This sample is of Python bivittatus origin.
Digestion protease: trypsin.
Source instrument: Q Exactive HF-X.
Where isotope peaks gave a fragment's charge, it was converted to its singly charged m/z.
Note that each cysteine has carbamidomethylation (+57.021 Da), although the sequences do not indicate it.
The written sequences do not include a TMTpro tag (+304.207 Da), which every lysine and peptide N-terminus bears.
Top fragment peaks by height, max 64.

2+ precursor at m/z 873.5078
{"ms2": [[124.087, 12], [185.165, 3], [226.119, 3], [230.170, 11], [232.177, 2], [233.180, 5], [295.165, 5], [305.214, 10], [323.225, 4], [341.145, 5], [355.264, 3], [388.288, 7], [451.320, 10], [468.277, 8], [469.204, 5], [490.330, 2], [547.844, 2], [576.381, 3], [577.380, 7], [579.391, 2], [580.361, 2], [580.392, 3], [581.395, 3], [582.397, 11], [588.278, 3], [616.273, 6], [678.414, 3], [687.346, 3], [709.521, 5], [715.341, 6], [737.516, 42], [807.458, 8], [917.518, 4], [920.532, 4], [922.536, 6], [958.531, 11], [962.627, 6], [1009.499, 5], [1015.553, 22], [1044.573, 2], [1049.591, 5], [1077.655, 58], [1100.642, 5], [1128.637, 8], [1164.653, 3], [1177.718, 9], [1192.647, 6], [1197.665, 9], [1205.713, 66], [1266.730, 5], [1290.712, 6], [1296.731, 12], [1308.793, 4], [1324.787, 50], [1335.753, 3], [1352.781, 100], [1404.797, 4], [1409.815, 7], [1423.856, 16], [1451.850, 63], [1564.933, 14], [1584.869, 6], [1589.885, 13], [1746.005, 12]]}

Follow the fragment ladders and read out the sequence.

In neutral form, the 2+ precursor at m/z 873.5078 has a mass of 1745.001 Da.

Beginning at a proton (1.007), read the b ions from the N-terminus:
b1 737.516: +736.509 = K(+304.21) with the terminal +304.21
b3 962.627: +225.111 = a gap consistent with P + Q
b4 1077.655: +115.028 = D
b5 1205.713: +128.058 = Q
b6 1352.781: +147.068 = F
b7 1451.850: +99.069 = V
b8 1564.933: +113.083 = L/I
Step from the final b ion to the whole peptide (MH+ - H2O): 163.06 = Y

Result: K[gap 225.111]DQFVLY, incomplete where a mass is shown. I and L are not distinguished.

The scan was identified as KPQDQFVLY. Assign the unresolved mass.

- PQ: calculated 225.111, observed 225.111
Whole peptide: calculated 1745.001 Da, measured 1745.001.

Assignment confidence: very high
Fragment annotation:
- b6, 1352.781
- b5, 1205.713
- b7, 1451.850
- b4, 1077.655
- a6, 1324.787
- b1, 737.516
- a7, 1423.856
- b8, 1564.933
- precursor, 1746.005
- tag ion, 305.214
- a5, 1177.718
- internal-PQDQF, 616.273
- internal-PQDQFV, 715.341
- b3, 962.627
- internal-PQD, 341.145
- y2, 295.165
- a1, 709.521
- internal-PQDQ, 469.204
- y8, 1009.499
- b6-NH3, 1335.753
- internal-PQ, 226.119